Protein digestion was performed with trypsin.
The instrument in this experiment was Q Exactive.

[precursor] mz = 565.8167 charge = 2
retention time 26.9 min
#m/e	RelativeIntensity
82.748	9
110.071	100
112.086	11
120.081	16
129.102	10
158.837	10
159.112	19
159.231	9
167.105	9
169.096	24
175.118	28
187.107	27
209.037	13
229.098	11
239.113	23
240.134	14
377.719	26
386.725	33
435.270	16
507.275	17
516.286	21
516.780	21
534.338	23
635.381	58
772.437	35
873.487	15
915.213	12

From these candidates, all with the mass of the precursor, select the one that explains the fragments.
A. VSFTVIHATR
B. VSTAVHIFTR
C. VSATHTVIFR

C, that is, VSATHTVIFR. Series b and y, matched ions: 3 for A, 5 for B and 9 for C.

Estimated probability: 99%
Marked peaks:
ion	m/z
immonium H	110.071
y5	635.381
y6	772.437
y6^2	386.725
y1	175.118
b2	187.107
y6-H2O^2	377.719
b2-H2O	169.096
internal TH	239.113
y4	534.338
y9^2	516.286
a2	159.112
y9-H2O^2	507.275
immonium F	120.081
y3	435.270
y7	873.487
b3-H2O	240.134
immonium R-NH3	112.086